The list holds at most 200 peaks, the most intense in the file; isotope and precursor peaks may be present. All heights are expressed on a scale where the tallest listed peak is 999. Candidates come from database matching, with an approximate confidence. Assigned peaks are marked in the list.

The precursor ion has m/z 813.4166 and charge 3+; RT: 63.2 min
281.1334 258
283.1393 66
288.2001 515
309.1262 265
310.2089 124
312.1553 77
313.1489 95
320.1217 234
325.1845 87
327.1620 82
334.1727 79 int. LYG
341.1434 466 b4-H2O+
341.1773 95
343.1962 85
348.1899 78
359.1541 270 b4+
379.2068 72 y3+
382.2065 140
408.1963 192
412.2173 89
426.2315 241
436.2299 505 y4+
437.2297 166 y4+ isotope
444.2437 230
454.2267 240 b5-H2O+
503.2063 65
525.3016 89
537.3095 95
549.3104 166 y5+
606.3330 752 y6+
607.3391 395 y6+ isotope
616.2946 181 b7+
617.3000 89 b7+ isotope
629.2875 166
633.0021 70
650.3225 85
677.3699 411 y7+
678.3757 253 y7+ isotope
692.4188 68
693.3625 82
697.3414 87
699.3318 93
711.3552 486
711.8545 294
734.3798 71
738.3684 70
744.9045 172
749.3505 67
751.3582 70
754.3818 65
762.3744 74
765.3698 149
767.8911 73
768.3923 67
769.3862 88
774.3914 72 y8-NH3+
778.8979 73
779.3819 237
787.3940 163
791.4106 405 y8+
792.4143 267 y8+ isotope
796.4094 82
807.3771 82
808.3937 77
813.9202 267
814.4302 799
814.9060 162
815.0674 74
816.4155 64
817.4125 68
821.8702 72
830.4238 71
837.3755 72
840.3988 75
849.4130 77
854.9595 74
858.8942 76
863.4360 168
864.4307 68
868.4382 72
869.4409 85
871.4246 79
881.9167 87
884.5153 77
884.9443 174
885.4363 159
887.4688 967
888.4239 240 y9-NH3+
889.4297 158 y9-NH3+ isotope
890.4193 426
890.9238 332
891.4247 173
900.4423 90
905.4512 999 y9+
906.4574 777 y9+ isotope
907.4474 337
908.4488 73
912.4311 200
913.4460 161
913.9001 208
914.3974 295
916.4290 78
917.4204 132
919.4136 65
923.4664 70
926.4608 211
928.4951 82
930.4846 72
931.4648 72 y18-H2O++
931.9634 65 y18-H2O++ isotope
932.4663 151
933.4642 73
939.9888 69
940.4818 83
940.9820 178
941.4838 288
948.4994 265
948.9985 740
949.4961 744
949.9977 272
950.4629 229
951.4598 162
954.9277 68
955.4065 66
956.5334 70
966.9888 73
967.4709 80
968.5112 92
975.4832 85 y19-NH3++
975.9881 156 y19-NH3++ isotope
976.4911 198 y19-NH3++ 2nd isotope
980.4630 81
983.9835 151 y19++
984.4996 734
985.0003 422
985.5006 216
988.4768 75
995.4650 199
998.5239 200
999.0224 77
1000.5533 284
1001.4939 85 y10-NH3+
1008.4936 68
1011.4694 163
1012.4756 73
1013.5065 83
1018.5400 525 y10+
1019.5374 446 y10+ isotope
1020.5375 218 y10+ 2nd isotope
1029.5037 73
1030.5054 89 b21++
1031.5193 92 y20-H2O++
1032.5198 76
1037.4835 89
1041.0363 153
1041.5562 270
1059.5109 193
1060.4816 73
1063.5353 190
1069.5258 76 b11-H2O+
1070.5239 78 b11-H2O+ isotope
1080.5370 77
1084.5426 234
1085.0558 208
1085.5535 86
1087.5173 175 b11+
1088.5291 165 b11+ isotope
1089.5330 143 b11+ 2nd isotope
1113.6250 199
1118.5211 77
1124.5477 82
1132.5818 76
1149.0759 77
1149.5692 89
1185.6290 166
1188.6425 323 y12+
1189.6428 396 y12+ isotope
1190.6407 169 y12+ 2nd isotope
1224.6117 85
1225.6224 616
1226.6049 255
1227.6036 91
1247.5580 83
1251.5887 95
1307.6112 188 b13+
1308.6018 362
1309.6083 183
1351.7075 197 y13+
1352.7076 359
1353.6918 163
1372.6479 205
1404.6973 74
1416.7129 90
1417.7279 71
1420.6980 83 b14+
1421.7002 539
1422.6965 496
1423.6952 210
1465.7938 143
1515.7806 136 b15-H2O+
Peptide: AAESISGDDKLYGIINNAGIGFGR, probability 99%
Modifications: none
Elemental formula: C106H168N30O36
Theoretical neutral mass: 2437.2238 Da
Precursor error: +1.7 ppm
Bond coverage: 14 of 23
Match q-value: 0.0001
Protein match: NAD(P)-binding protein (PHATRDRAFT_45918, B7FZ57)
Protein positions: 82-105

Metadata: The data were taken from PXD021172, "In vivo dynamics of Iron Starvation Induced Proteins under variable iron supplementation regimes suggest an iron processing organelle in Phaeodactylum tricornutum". Biological source: Phaeodactylum tricornutum. Conditions of this sample: material: cells. The digest was prepared with trypsin. What were the spectra measured on? Q Exactive Plus.